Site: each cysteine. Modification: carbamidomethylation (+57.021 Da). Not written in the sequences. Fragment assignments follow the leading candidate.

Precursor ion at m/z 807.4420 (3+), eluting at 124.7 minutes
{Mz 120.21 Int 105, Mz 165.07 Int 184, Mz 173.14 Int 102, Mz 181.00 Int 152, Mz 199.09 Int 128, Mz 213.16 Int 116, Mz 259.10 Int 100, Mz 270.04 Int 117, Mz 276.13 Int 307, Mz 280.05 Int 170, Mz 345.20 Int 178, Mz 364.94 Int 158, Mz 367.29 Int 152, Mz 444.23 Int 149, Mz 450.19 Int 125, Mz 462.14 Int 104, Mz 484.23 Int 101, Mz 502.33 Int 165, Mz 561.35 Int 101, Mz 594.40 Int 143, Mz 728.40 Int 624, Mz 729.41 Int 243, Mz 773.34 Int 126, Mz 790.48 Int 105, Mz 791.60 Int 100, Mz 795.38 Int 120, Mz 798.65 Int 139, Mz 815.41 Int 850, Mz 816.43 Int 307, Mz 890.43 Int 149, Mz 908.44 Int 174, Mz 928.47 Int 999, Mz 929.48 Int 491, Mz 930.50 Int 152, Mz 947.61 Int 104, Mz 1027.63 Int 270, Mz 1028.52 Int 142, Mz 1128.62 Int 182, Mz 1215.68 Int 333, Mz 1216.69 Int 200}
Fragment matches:
m/z 928.47: y8
m/z 815.41: y7
m/z 728.40: y6
m/z 929.48: y8 isotope
m/z 1215.68: y11
m/z 816.43: y7 isotope
m/z 276.13: b2
m/z 1027.63: y9
m/z 729.41: y6 isotope
m/z 1216.69: y11 isotope
m/z 1128.62: y10
m/z 345.20: b3-H2O
m/z 908.44: b8
m/z 502.33: y4
m/z 364.94: y6(2+)
m/z 444.23: b4-H2O
m/z 890.43: b8-H2O
m/z 594.40: b11-H2O(2+)
m/z 1028.52: y9 isotope
m/z 795.38: b7
m/z 462.14: b4
m/z 561.35: b5
m/z 484.23: y4-H2O
m/z 259.10: b2-NH3
Shortlist: {"FQSVVSFLPTVSTVLSPEVVER": 0.99}
PTMs: none
Monoisotopic mass: 2419.2999 Da
Precursor mass error: +1.8 ppm
Share of listed intensity explained: 76%
Cleavages seen: 12 of 21
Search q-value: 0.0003
Protein: ATP synthase subunit gamma, mitochondrial (A0A3Q7FRU0)
Position in protein: 215-236
Observed mass: 2419.304 Da
Order taken from the database: F1-Q2, S3-V4, S6-F7, P9-V11, P17-E18, V19-R22

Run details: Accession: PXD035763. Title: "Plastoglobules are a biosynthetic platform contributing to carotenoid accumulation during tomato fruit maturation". The sample was prepared from Solanum lycopersicum. Recorded for this sample: strain: Micro-Tom; material: fruit plastoglobules. The digesting enzyme was trypsin. MS/MS acquired on Orbitrap Exploris 480. Fragment masses are of low resolution, good to about 0.5 m/z.